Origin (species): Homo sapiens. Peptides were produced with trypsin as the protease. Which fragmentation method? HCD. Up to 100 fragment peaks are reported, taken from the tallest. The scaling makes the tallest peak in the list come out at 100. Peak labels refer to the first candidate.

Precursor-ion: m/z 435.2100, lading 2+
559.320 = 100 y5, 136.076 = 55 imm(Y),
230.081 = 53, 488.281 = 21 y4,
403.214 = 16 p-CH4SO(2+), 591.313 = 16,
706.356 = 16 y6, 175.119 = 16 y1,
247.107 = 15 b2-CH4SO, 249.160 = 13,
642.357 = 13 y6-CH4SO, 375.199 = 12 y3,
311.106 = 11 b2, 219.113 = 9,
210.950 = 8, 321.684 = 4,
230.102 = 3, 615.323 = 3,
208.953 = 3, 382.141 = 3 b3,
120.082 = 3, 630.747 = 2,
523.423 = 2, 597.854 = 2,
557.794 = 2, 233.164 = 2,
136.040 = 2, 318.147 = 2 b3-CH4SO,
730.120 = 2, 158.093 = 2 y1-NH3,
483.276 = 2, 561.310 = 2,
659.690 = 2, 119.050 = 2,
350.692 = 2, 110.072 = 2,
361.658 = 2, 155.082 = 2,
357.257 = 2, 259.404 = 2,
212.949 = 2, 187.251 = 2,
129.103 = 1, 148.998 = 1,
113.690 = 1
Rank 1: YM(ox)ALAER
P(correct): 90%
Mods: oxidation on M2 | Molecular formula: C37H60N10O12S | Calculated mass: 868.4113 Da | Protein: WD repeat-containing protein WRAP73 (WRAP73, Q9P2S5) | Protein positions: 147-153 | Observed mass: 868.405 Da | Residues whose order the peaks leave open: A5-E6